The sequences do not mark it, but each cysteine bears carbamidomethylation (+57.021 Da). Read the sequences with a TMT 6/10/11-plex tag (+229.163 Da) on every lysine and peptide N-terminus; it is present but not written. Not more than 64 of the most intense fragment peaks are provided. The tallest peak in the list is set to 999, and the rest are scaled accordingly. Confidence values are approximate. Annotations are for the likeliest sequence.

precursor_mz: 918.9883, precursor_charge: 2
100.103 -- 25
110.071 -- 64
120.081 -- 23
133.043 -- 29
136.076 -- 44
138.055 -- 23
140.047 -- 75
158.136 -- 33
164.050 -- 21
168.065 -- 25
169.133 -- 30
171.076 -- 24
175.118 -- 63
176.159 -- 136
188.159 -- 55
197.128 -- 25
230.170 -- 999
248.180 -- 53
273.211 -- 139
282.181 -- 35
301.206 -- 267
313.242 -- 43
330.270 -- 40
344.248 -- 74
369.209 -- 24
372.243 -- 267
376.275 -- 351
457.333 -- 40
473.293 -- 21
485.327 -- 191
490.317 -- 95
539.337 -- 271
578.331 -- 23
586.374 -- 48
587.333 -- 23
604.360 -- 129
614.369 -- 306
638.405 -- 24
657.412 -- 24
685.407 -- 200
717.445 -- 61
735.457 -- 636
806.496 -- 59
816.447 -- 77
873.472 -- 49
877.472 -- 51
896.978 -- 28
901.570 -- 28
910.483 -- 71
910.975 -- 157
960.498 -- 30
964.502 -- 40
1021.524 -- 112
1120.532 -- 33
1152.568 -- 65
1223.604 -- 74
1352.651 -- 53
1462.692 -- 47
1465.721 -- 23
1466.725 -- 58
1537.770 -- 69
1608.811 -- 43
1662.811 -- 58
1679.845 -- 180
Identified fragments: 133.043 imm. C(cam), 230.170 whole tag, 273.211 a(1), 301.206 b(1), 344.248 a(2), 372.243 b(2), 376.275 y(1), 457.333 a(3), 473.293 y(2)-NH3, 485.327 b(3), 490.317 y(2), 586.374 a(4), 587.333 y(3)-NH3, 604.360 y(3), 614.369 b(4), 657.412 a(5), 685.407 b(5), 717.445 y(4), 816.447 b(6), 873.472 b(7), 877.472 y(5), 960.498 b(8), 964.502 y(6), 1021.524 y(7), 1120.532 b(9), 1152.568 y(8), 1223.604 y(9), 1352.651 y(10), 1465.721 y(11)
Proposed sequence: AALEAMGSCLNNK
P(correct): 99%
Lower-ranked matches: -
Modified residues: only the fixed ones
Calculated mass: 1835.9639 Da
Precursor mass error: -1.0 ppm
Explained intensity: 60%
Bond coverage: 12 of 12
From protein: glycine hydroxymethyltransferase (NEMVEDRAFT_v1g184037, A7S060)
Position in protein: 73-85
Organism: Nematostella vectensis
Observed mass: 1835.962 Da
Order taken from the database: none

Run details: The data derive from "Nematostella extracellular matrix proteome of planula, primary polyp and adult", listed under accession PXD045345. The sample was taken from Nematostella vectensis. The sample: material: decellularized mesoglea (extracellular matrix). Proteolysis was carried out with trypsin. Tandem mass spectra were obtained on Q Exactive.